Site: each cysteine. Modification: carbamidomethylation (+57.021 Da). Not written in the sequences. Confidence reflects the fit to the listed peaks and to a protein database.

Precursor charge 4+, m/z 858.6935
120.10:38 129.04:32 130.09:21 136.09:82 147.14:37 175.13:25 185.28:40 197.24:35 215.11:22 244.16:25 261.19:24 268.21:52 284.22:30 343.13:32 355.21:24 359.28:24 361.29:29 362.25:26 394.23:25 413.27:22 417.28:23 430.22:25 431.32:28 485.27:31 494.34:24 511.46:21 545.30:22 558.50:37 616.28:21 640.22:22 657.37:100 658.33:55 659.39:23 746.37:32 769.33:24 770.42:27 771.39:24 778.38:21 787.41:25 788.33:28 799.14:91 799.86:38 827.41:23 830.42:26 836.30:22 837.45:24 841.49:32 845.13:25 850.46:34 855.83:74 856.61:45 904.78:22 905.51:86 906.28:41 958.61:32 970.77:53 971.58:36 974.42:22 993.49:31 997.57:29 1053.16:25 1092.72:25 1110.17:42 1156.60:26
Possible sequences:
1. IM[+15.9949]TPEQALSAGVDYMVIGRPVTQSVDPAQTLK [90%]
Modifications: oxidation on M2; Formula: C149H247N39O49S2; Theoretical neutral mass: 3430.7476 Da; Error: -0.8 ppm; Backbone bonds with an ion: 11 of 31; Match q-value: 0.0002; Order not shown by the fragments: I1-M2, T3-A7, S9-Y14, G18-Q23, S24-D26, P27-Q29, T30-L31
Fragment matches:
120.10 38 none
129.04 32 y1-H2O
130.09 21 none
136.09 82 Y immonium
147.14 37 y1
175.13 25 none
185.28 40 none
197.24 35 none
215.11 22 none
244.16 25 none
261.19 24 b2
268.21 52 none
284.22 30 none
343.13 32 none
355.21 24 none
359.28 24 none
361.29 29 y3
362.25 26 none
394.23 25 none
413.27 22 none
417.28 23 none
430.22 25 none
431.32 28 a4
485.27 31 none
494.34 24 none
511.46 21 none
545.30 22 none
558.50 37 none
616.28 21 none
640.22 22 none
657.37 100 y6
658.33 55 y6 M+1
659.39 23 none
746.37 32 none
769.33 24 b7-H2O
770.42 27 b7-NH3 or y14²⁺
771.39 24 none
778.38 21 none
787.41 25 b7
788.33 28 none
799.14 91 y15²⁺
799.86 38 none
827.41 23 none
830.42 26 none
836.30 22 none
837.45 24 none
841.49 32 none
845.13 25 y24³⁺
850.46 34 none
855.83 74 y16²⁺
856.61 45 none
904.78 22 none
905.51 86 y17²⁺
906.28 41 none
958.61 32 y9
970.77 53 y18²⁺
971.58 36 none
974.42 22 none
993.49 31 none
997.57 29 none
1053.16 25 none
1092.72 25 none
1110.17 42 none
1156.60 26 none

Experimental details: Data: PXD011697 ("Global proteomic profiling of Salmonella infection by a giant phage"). The sample material stems from Salmonella phage SPN3US. Experimental condition: material: cells; medium: M9CA medium with glucose. For digestion, trypsin was used. Instrument for these spectra: Orbitrap Fusion Lumos. Low-resolution MS/MS; allow 0.5 m/z on fragment masses.